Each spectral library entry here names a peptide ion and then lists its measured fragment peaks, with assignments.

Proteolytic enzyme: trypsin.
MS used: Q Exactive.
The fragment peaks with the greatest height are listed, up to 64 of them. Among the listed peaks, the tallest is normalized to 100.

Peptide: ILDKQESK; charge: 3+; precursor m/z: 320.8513
734.367 ... 47 [y6]
716.343 ... 6
619.341 ... 28 [y5]
504.205 ... 3
501.229 ... 6 [int(DKQE)]
491.248 ... 15 [y4]
485.272 ... 4 [int(LDKQ)]
483.220 ... 3
474.222 ... 38 [y4-NH3]
473.238 ... 20 [y4-H2O]
456.217 ... 5
455.226 ... 5
443.856 ... 3
386.205 ... 4 [int(KQE)]
372.189 ... 4 [int(DKQ)]
368.191 ... 2 [int(KQE-H2O)]
363.188 ... 10 [y3]
359.177 ... 2 [y6-NH3^2]
355.161 ... 2
354.179 ... 8
345.177 ... 15 [y3-H2O]
345.141 ... 7 [int(QES)]
327.165 ... 2
327.130 ... 3 [int(QES-H2O)]
319.139 ... 2
310.675 ... 2
301.661 ... 10 [y5-NH3^2]
258.108 ... 5 [int(QE)]
257.162 ... 2 [int(KQ)]
244.129 ... 9 [int(DK)]
240.134 ... 3
240.098 ... 9 [int(QE-H2O)]
234.146 ... 49 [y2]
229.119 ... 2 [int(LD)]
227.175 ... 2 [b2]
226.119 ... 21
222.124 ... 4
216.134 ... 11 [y2-H2O]
209.092 ... 9
205.097 ... 6
201.124 ... 11 [int(LD-CO)]
199.181 ... 13 [a2]
199.108 ... 2
195.113 ... 3
194.478 ... 2
183.113 ... 8
171.114 ... 3
157.134 ... 2
153.102 ... 2
149.024 ... 22
147.113 ... 22 [y1]
139.087 ... 2
131.107 ... 2
130.087 ... 27 [y1-NH3]
129.103 ... 100 [y1-H2O]
102.056 ... 2 [immonium E]
101.108 ... 2 [immonium K]
101.072 ... 3 [immonium Q]
Reliability: secure, 99%

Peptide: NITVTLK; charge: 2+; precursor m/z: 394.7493
973.608 ... 1
754.436 ... 11
684.426 ... 6
674.446 ... 3 [y6]
666.417 ... 2
571.344 ... 3
561.361 ... 39 [y5]
543.353 ... 2 [y5-H2O]
515.280 ... 5
495.246 ... 6
477.236 ... 7
460.314 ... 16 [y4]
442.304 ... 3 [y4-H2O]
435.224 ... 2
425.240 ... 3
415.256 ... 1 [int(ITVT)]
407.229 ... 2
397.246 ... 6
369.250 ... 3
366.202 ... 3
361.246 ... 51 [y3]
347.713 ... 1
343.233 ... 3 [y3-H2O]
324.192 ... 12
312.156 ... 2 [b3-NH3]
306.181 ... 4
302.172 ... 24 [int(TVT)]
296.197 ... 6
295.129 ... 13
284.161 ... 24 [int(TVT-H2O)]
277.119 ... 1
270.146 ... 2
267.134 ... 5
260.198 ... 32 [y2]
242.188 ... 6 [y2-H2O]
228.135 ... 5 [b2]
225.125 ... 1
215.140 ... 10 [int(IT)]
211.108 ... 2 [b2-NH3]
201.124 ... 31 [int(TV)]
200.140 ... 100 [a2]
197.129 ... 5 [int(IT-H2O)]
187.145 ... 21 [int(IT-CO)]
185.165 ... 2
183.114 ... 37 [int(TV-H2O)]
175.120 ... 2
173.129 ... 31 [int(TV-CO)]
169.134 ... 1
166.086 ... 3
155.119 ... 42
147.113 ... 58 [y1]
141.103 ... 28
138.092 ... 3
136.076 ... 3
130.087 ... 31 [y1-NH3]
129.103 ... 38 [y1-H2O]
120.081 ... 2
115.051 ... 1
113.108 ... 2
110.097 ... 1
110.072 ... 2
101.071 ... 4
Reliability: secure, 99%

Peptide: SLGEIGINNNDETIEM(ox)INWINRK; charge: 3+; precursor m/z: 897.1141
2126.050 ... 9 [y18-CH4SO]
2019.950 ... 8 [y16]
2000.880 ... 3
2000.246 ... 3
1728.427 ... 2
1369.738 ... 6
1309.675 ... 4
1270.705 ... 3
1268.709 ... 6 [y10-CH4SO]
1221.610 ... 3
1219.629 ... 9 [y9]
1156.620 ... 8
1155.631 ... 14 [y9-CH4SO]
1095.494 ... 3
1091.557 ... 3
1090.571 ... 4 [y8]
1056.018 ... 3
1026.578 ... 6 [y8-CH4SO]
943.543 ... 4 [y7]
879.486 ... 4
830.462 ... 23 [y6]
813.430 ... 3 [y6-NH3]
716.416 ... 12 [y5]
702.366 ... 2
539.284 ... 2 [b6-H2O]
530.341 ... 13 [y4]
472.274 ... 2 [y7^2]
458.161 ... 3 [int(NNND)]
443.671 ... 3
438.234 ... 4
435.294 ... 2
417.258 ... 9 [y3]
387.187 ... 18 [b4]
369.177 ... 3 [b4-H2O]
359.191 ... 8 [a4]
357.176 ... 5 [int(GEIG)]
341.181 ... 3
324.155 ... 3
303.213 ... 3 [y2]
300.155 ... 13 [int(LGE)]
258.145 ... 28 [b3]
257.197 ... 6
255.133 ... 3
254.149 ... 3
243.134 ... 2 [int(EI)]
240.134 ... 5 [b3-H2O]
230.077 ... 2 [int(ND)]
229.093 ... 8 [int(NN)]
223.107 ... 3
215.139 ... 3 [int(TI)]
212.066 ... 3
201.123 ... 44 [b2]
199.071 ... 4
197.129 ... 3 [int(TI-H2O)]
187.071 ... 23 [int(GE)]
185.092 ... 7
173.129 ... 100 [a2]
171.113 ... 8 [int(LG)]
167.081 ... 6
159.076 ... 8 [int(GE-CO)]
143.118 ... 12 [int(LG-CO)]
128.107 ... 3
120.081 ... 4
102.056 ... 6 [immonium E]
Reliability: secure, 99%